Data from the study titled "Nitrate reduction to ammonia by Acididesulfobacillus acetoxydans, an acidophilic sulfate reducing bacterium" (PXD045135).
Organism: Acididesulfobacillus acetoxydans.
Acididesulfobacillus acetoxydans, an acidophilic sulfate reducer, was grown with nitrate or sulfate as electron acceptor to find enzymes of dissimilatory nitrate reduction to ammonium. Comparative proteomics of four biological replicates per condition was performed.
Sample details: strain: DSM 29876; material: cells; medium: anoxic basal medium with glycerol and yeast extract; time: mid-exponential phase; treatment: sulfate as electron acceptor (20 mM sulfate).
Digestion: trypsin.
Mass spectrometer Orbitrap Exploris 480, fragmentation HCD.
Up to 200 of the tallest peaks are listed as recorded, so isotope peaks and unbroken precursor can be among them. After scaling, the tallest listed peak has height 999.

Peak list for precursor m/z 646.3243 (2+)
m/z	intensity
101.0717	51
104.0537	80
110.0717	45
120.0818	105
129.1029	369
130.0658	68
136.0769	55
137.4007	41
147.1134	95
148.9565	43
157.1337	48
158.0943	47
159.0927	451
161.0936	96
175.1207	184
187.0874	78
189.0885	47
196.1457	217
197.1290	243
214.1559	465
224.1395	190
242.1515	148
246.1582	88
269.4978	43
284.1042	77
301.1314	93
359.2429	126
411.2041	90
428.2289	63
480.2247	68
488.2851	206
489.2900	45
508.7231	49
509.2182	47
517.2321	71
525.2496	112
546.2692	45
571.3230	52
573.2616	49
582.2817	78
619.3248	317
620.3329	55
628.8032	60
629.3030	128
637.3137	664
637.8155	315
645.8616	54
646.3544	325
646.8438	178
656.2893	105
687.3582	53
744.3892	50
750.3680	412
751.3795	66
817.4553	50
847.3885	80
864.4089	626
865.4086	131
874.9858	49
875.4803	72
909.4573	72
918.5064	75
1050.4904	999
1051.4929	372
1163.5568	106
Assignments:
| m/z | ion |
|---|---|
| 175.1207 | y1+ |
| 246.1582 | y2+ |
| 359.2429 | y3+ |
| 488.2851 | y4+ |
| 619.3248 | y5+ |
| 750.3680 | y6+ |
| 864.4089 | y7+ |
| 1050.4904 | y8+ |
| 1163.5568 | y9+ |
| 582.2817 | y9++ |
| 242.1515 | b2+ |
| 428.2289 | b3+ |
| 158.0943 | y1-NH3+ |
| 847.3885 | y7-NH3+ |
| 517.2321 | y8-NH3++ |
| 224.1395 | b2-H2O+ |
| 411.2041 | b3-NH3+ |
| 525.2496 | b4-NH3+ |
| 656.2893 | b5-NH3+ |
| 101.0717 | a1+ |
| 214.1559 | a2+ |
| 637.3137 | prec-H2O++ |
| 301.1314 | WN internal |
| 104.0537 | Imm-M |
| 159.0927 | Imm-W |
| 489.2900 | y4+ isotope |
| 620.3329 | y5+ isotope |
| 637.8155 | prec-H2O++ isotope |
| 865.4086 | y7+ isotope |
| 1051.4929 | y8+ isotope |
First choice: QLWNMMELAR - 0.99
Molecular formula: C56H90N16O15S2
Theoretical neutral mass: 1290.6213 Da
Share of listed intensity explained: 68%
Backbone bonds with an ion: 9 of 9
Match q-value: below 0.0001
Protein: succinate dehydrogenase (DEACI_2530, A0A8S0X5Q6)
Order taken from the database: none